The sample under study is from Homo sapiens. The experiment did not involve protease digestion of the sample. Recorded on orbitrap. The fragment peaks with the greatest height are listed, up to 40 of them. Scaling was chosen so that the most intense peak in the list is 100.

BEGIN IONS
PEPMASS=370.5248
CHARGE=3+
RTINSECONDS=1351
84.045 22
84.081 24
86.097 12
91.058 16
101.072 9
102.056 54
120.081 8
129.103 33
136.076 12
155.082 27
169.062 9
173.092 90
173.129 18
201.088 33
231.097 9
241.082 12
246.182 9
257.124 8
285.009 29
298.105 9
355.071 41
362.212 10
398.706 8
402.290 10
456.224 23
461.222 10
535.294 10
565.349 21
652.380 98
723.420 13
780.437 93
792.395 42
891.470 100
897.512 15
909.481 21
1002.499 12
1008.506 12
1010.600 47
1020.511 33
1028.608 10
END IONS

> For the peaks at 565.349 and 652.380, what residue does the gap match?
The step is 87.031; serine (S) has residue mass 87.032 and matches it.

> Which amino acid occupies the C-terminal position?
The residue is valine (V).

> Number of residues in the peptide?
10 amino acid residues.

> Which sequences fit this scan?
AEEGASYRKV
Match confidence: secure, 99%

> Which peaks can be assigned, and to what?
E-H2O immonium: 84.045
K-NH3 immonium: 84.081
E immonium: 102.056
Y immonium: 136.076
a2: 173.092
b2: 201.088
y2: 246.182
y6^2: 362.212
y4: 565.349
y5: 652.380
y6: 723.420
y7: 780.437
y8-H2O: 891.470
y8: 909.481
y9-H2O: 1020.511

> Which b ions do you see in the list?
b2.